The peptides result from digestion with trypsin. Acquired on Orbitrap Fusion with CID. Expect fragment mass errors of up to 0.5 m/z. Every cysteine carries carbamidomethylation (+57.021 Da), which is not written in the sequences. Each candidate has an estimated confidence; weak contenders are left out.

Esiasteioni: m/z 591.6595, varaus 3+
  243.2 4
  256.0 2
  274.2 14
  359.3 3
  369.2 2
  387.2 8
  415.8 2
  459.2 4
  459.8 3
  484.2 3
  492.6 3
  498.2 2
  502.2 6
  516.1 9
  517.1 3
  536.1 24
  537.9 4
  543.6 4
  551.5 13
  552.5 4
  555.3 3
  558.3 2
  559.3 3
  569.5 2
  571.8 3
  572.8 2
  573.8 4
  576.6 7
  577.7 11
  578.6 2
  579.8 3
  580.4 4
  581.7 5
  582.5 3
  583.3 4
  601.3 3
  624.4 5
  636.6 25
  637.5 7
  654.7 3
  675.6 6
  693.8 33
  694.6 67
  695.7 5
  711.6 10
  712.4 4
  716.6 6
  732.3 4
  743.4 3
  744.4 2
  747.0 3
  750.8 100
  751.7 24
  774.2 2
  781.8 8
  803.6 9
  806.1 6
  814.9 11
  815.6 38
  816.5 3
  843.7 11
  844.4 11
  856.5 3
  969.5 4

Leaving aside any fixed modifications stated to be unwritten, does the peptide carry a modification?
Nope.

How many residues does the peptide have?
The peptide is 17 residues long.

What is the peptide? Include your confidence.
1. SGELDVAALSRDELIGK [99%]

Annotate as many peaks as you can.
y5 at 559.3, y9(2+) at 516.1, y10(2+) at 551.5, y12(2+) at 636.6, y13(2+) at 693.8, y14(2+) at 750.8, y15(2+) at 814.9, y16(2+) at 843.7, b3 at 274.2, b4 at 387.2, b5 at 502.2, b6 at 601.3, b8 at 743.4, b9 at 856.5, b4-H2O at 369.2, b5-H2O at 484.2, b6-H2O at 583.3

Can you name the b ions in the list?
b3, b4, b5, b6, b8 and b9.

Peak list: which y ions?
y5, y9, y10, y12, y13, y14, y15 and y16.